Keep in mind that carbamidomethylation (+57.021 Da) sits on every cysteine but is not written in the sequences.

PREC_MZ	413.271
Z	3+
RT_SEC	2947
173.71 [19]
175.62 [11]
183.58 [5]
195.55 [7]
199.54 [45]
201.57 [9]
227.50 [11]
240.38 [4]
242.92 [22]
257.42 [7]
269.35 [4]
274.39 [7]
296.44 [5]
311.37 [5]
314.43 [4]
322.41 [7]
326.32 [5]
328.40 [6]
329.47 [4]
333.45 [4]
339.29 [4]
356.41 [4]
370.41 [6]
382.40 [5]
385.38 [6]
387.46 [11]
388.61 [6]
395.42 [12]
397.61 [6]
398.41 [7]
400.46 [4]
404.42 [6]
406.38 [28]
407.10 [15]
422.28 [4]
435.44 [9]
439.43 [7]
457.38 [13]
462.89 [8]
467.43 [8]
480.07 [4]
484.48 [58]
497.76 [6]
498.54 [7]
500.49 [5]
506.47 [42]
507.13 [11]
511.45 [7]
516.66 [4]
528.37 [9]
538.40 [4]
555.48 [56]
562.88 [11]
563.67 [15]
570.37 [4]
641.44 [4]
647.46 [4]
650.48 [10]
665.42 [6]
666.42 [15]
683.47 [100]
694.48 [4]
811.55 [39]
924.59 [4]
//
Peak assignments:
ion	m/z
b2	227.50
y4 2+	242.92
y2	274.39
b3	314.43
y3	387.46
y7 2+	406.38
y8 2+	462.89
y4-NH3	467.43
y4	484.48
y9 2+	506.47
y5 or b5	555.48
y10 2+	562.88
y6-NH3 or b6-NH3	666.42
y6 or b6	683.47
y7	811.55
y8	924.59
Top candidate: LISLKQAPLVR - 0.99
Theoretical neutral mass: 1236.7918 Da
Share of listed intensity explained: 54%
Backbone bonds with an ion: 7 of 10
Protein's organism: Pogona vitticeps
Measured neutral mass: 1236.791 Da
Residues the ladder does not order: K5-A7, V10-R11

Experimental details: Biological source: Pogona vitticeps. The proteins had been digested by trypsin. The instrument in this experiment was Orbitrap Fusion Lumos. Expect fragment mass errors of up to 0.5 m/z.